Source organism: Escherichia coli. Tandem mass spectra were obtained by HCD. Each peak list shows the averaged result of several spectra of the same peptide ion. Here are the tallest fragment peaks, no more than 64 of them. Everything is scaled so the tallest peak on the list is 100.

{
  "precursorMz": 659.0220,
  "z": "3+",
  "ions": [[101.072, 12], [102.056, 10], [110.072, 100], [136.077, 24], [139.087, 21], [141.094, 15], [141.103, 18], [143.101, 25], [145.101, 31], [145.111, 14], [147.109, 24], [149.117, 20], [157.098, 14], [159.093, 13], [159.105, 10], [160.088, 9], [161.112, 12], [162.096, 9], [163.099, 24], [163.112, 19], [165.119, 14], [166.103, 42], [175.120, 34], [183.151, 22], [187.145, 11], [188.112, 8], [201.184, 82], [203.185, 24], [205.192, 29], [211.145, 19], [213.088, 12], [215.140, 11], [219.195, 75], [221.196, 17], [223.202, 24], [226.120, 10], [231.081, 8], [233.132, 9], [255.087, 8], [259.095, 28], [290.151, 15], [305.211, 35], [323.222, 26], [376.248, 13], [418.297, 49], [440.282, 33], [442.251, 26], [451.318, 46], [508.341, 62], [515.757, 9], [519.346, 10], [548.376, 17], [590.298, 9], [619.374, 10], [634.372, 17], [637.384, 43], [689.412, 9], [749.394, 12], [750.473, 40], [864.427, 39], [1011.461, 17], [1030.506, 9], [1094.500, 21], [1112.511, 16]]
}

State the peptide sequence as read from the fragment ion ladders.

For the precursor at m/z 659.0220 in charge state 3+, the neutral mass is 1974.044 Da.

y series read C-terminus first; origin at water plus a proton (19.018):
y1 451.318: +432.300 = K(+304.21)
y2 508.341: +57.023 = G
y3 637.384: +129.043 = E
y4 750.473: +113.089 = L/I
What is left from the last y ion to MH+: 1224.58 = a gap, not read here

b series, read from the N-terminus, beginning at a proton (1.007):
b1 418.297: +417.290 = L/I with the terminal +304.21
b2 519.346: +101.049 = T
b3 634.372: +115.026 = D
b4 749.394: +115.022 = D
b5 864.427: +115.033 = D
b6 1011.461: +147.034 = M(+15.99)
b7 1112.511: +101.050 = T

Between the cleavages of b 1112.511 and y 750.473, by the precursor mass: 113.07 = L/I

This spectrum was matched to (+304.21)-LTDDDM(+15.99)TIIEGK(+304.21), which has a computed mass of 1974.044 Da. These steps cannot tell L from I.

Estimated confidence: 99%
Fragment assignments:
imm E	102.056
intact tag	305.211
b1	418.297
y1	451.318
y2	508.341
b2	519.346
y3-18	619.374
b3	634.372
y3	637.384
b4	749.394
y4	750.473
b5	864.427
b6	1011.461
b7-18	1094.500
b7	1112.511